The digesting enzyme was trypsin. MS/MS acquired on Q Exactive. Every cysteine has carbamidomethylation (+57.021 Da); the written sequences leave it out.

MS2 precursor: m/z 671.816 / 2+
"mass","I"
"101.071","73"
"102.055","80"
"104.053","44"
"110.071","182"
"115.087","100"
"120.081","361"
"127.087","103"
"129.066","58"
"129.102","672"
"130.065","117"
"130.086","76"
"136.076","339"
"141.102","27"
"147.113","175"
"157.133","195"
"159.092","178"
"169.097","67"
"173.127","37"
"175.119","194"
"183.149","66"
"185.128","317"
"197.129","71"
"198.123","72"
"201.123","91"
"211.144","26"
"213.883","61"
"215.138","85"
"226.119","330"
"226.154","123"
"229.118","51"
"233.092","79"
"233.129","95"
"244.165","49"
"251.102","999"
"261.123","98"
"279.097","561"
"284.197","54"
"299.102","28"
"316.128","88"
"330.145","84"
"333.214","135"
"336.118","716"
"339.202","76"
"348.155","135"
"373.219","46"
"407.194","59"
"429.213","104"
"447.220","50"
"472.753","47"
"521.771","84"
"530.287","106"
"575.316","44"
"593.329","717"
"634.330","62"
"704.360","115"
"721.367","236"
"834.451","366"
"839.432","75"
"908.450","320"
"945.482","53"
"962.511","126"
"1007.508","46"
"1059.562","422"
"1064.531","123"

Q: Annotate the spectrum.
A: [(147.113, "y1"), (333.214, "y3"), (593.329, "y5"), (908.450, "y7"), (1064.531, "y9"), (279.097, "b2"), (336.118, "b3"), (129.102, "y1-H2O"), (130.086, "y1-NH3"), (575.316, "y5-H2O"), (704.360, "y6-H2O"), (251.102, "a2"), (233.129, "int PY-CO"), (261.123, "int PY"), (316.128, "int WE"), (330.145, "int PYS-H2O"), (348.155, "int PYS"), (447.220, "int PYSV"), (102.055, "immonium E"), (136.076, "immonium Y"), (159.092, "immonium W")]

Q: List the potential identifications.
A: DYGVWEPYSVK
Match probability: 0.99
Likely co-fragmented peptide: ALVPQLSTMNIR (2+), giving y1 175.119, b2 185.128, b3 284.197, y5 634.330, y6 721.367, y7 834.451, y8 962.511, y9 1059.562